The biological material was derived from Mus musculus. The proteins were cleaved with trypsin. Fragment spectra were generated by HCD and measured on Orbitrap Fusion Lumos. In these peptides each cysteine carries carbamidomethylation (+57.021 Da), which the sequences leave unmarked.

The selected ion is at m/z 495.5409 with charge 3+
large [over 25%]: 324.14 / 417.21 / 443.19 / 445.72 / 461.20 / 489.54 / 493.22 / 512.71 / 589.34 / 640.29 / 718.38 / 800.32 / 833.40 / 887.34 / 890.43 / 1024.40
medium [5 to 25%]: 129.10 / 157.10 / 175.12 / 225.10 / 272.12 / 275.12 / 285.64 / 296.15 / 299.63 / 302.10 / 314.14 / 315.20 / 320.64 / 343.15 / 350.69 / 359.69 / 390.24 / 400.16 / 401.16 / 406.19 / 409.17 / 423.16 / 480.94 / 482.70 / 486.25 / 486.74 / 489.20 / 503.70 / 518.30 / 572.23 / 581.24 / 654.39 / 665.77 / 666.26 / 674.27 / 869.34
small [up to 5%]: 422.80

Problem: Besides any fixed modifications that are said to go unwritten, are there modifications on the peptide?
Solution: Nope.

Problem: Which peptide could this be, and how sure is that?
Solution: HWHHSCFSCAR
P(correct): 99%

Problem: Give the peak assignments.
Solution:
ion	m/z
y7	887.34
b2	324.14
y6	800.32
b3-H2O	443.19
y5	640.29
y4	493.22
y8	1024.40
y8++	512.71
p-H2O+++	489.54
b3	461.20
y9++	581.24
y8-H2O++	503.70
y1	175.12
a2	296.15
y10++	674.27
b5++	343.15
b4++	299.63
y9-H2O++	572.23
y5++	320.64
internal HH	275.12
y10-NH3++	665.77
b6++	423.16
internal HS	225.10
y3	406.19
y7-H2O	869.34

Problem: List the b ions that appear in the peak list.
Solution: b2, b3, b4, b5 and b6.

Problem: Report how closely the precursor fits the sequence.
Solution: Theoretical m/z 495.5401; mass error +1.5 ppm.

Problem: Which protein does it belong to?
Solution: Four and a half LIM domains protein 3 (Fhl3, Q9R059), residues 252 to 262.

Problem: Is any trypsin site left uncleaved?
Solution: Count: 0.